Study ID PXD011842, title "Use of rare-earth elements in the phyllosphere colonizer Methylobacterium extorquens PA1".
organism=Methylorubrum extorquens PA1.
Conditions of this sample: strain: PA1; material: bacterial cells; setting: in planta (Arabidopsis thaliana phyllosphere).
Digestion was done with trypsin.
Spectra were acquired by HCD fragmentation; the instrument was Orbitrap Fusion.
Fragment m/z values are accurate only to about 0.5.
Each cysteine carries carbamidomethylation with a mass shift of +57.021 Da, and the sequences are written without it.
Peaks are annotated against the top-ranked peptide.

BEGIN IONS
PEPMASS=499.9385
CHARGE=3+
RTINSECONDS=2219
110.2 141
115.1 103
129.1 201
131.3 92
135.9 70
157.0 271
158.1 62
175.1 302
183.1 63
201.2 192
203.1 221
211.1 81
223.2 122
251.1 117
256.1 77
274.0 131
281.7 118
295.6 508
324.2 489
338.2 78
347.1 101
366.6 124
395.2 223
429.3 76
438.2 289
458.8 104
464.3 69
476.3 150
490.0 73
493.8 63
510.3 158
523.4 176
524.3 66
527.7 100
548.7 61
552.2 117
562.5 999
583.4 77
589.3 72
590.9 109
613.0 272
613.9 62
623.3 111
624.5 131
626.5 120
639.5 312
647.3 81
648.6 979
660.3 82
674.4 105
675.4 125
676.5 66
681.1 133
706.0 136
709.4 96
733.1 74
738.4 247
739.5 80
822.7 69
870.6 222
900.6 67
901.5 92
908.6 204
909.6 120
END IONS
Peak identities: [(175.1, "y(1) or a(2)"), (203.1, "b(2)"), (256.1, "b(3)-H2O"), (274.0, "b(3)"), (295.6, "y(5)++"), (347.1, "y(3)"), (476.3, "y(4)"), (562.5, "y(10)++"), (589.3, "y(5)"), (613.0, "y(11)++"), (639.5, "y(12)-H2O++"), (648.6, "y(12)++"), (660.3, "y(6)"), (706.0, "y(13)++"), (870.6, "y(8)")]
Proposed peptides:
1) SDATPRPLAIETAR (prob. 0.99)
PTMs: none
Calculated mass: 1496.7947 Da
Error: -0.7 ppm
Matched intensity: 43%
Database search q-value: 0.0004
From protein: Delta-aminolevulinic acid dehydratase (hemB, A0AAX3WFN2)
Taxon: Methylorubrum extorquens
Neutral mass: 1496.794 Da